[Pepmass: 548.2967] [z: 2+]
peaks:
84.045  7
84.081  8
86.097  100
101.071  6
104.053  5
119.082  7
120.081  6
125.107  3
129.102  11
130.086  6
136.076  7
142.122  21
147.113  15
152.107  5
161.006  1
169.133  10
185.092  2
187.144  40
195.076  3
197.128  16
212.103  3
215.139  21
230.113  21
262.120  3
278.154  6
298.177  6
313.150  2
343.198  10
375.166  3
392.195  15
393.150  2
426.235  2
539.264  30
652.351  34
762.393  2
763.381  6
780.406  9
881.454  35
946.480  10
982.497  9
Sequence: LTTQLFNMK
Estimated confidence: 0.99
Error: -0.5 ppm | Intensity explained: 85% | Cleavages seen: 8 of 8 | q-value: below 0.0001 | From protein: Putative FAD/NAD(P)-binding oxidoreductase (NVIE_007970, A0A060HP89) | Location: 84-92 | Organism: Nitrososphaera viennensis | Measured neutral mass: 1094.579 Da | Residues whose order the peaks leave open: none
Annotated peaks: 147.113 [y1]; 278.154 [y2]; 392.195 [y3]; 539.264 [y4]; 652.351 [y5]; 780.406 [y6]; 881.454 [y7]; 982.497 [y8]; 215.139 [b2]; 129.102 [y1-H2O]; 130.086 [y1-NH3]; 375.166 [y3-NH3]; 763.381 [y6-NH3]; 197.128 [b2-H2O]; 298.177 [b3-H2O]; 426.235 [b4-H2O]; 187.144 [a2]; 212.103 [internal-TQ-H2O]; 230.113 [internal-TQ]; 262.120 [internal-FN]; 343.198 [internal-TQL]; 84.045 [imm. Q-NH3]; 84.081 [imm. K-NH3]; 86.097 [imm. L/I]; 101.071 [imm. Q]; 104.053 [imm. M]; 120.081 [imm. F]

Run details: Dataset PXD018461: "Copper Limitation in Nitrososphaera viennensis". Sample origin: Nitrososphaera viennensis EN76. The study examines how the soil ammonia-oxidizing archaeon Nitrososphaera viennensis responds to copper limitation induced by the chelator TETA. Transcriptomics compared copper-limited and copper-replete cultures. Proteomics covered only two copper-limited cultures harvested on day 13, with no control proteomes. Digestion protease: trypsin. Tandem mass spectra were obtained on Q Exactive Plus. Multiply charged fragments may be listed at their singly charged m/z, since the data were charge-deconvoluted.